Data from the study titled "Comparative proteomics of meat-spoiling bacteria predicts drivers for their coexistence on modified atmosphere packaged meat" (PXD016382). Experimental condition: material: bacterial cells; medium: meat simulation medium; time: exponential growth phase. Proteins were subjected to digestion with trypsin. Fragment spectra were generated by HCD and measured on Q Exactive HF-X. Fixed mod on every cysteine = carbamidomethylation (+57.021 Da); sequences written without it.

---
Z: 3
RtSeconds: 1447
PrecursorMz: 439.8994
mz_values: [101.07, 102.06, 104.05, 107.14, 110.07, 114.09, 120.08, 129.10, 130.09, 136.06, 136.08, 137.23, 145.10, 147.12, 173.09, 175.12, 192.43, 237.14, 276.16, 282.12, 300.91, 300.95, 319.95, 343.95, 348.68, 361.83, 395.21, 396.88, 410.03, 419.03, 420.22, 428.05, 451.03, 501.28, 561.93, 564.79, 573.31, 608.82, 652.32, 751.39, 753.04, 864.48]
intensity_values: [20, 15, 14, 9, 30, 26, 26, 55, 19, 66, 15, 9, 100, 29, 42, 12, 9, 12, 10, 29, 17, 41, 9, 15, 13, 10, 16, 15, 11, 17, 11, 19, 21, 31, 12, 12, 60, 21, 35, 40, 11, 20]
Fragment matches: 102.06 is immonium E | 110.07 is immonium H | 129.10 is y1-H2O | 130.09 is y1-NH3 | 145.10 is a2 | 147.12 is y1 | 173.09 is b2 | 276.16 is y2 | 282.12 is int. SGH | 395.21 is int. SGHL | 501.28 is y9++ | 564.79 is y11-NH3++ | 573.31 is y11++ | 608.82 is y12++ | 652.32 is y6 | 751.39 is y7 | 864.48 is y8
Candidate peptides:
#1 TASGHLVTSTSEK (prob. 0.99)
Theoretical neutral mass: 1316.6572 Da
Precursor error: +14.5 ppm
Intensity explained: 56%
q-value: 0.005
Neutral mass: 1316.676 Da
Order taken from the database: S3-G4, T8-S11